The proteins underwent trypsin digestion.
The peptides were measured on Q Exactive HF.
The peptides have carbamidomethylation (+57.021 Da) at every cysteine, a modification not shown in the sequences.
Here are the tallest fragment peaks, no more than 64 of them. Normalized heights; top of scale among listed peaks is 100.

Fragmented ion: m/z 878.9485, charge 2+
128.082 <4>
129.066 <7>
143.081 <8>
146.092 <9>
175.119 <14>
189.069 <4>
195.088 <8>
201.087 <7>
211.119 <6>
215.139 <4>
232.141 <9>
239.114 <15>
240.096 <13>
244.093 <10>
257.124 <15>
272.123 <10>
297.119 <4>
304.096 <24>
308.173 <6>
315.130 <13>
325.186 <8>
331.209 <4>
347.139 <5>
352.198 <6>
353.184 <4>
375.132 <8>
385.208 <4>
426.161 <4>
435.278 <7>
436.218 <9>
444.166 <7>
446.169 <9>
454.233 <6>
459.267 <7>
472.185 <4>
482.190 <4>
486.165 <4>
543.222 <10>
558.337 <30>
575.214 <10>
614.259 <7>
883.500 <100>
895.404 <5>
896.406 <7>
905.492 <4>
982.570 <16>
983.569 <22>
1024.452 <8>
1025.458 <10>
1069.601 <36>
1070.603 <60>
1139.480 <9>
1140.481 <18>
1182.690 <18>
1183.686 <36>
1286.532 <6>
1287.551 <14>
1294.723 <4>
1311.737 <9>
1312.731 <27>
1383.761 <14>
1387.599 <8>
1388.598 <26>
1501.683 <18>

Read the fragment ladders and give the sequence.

The precursor sits at m/z 878.9485 with charge 2+, so the neutral mass is 1755.882 Da.

Series: y; read from: C-terminus; start: water plus a proton (19.018):
y1 175.119: +156.101 = R
y2 232.141: +57.022 = G
y3 331.209: +99.068 = V
y4 459.267: +128.058 = Q
y5 558.337: +99.070 = V
y ion 883.500: +325.163 = a gap that this step does not resolve
y ion 982.570: +99.070 = V
y ion 1069.601: +87.031 = S
y ion 1182.690: +113.089 = L/I
y ion 1311.737: +129.047 = E
Taking the last y ion from MH+ leaves 445.15 = a gap that this step does not resolve

In the b series, reading runs from the N-terminus and begins at a proton (1.007):
b2 189.069: +188.062 = a mass that would fit G + M, or S + T
b3 304.096: +115.027 = D
b4 375.132: +71.036 = A
b5 446.169: +71.037 = A
b6 575.214: +129.045 = E

What the steps support is <188.062>DAAELSV<325.163>VQVGR; they leave the rest open. L is written for L/I.

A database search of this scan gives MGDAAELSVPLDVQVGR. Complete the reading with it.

The gap of 188.062 is MG, calculated 188.062.
The gap of 325.163 is PLD, calculated 325.164.
Peptide mass: 1755.883 Da (calculated).

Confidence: high, 99%
Peak annotations: y_1+ at 175.119, b_2+ at 189.069, y_2+ at 232.141, internal GDA at 244.093, internal AAE at 272.123, b_3+ at 304.096, internal GDAA at 315.130, y_3+ at 331.209, a_4+ at 347.139, b_4+ at 375.132, internal AAEL at 385.208, b_5+ at 446.169, y_4+ at 459.267, y_5+ at 558.337, b_6+ at 575.214, y_8+ at 883.500, y_9+ at 982.570, y_10+ at 1069.601, y_11+ at 1182.690, y_12+ at 1311.737
Likely interfering peptide: QQITFDECANDLFR, charge 2, m/z 878.90; its peaks: b_2+ at 257.124, y_7+ at 895.404, y_8+ at 1024.452, y_9+ at 1139.480, y_11+ at 1387.599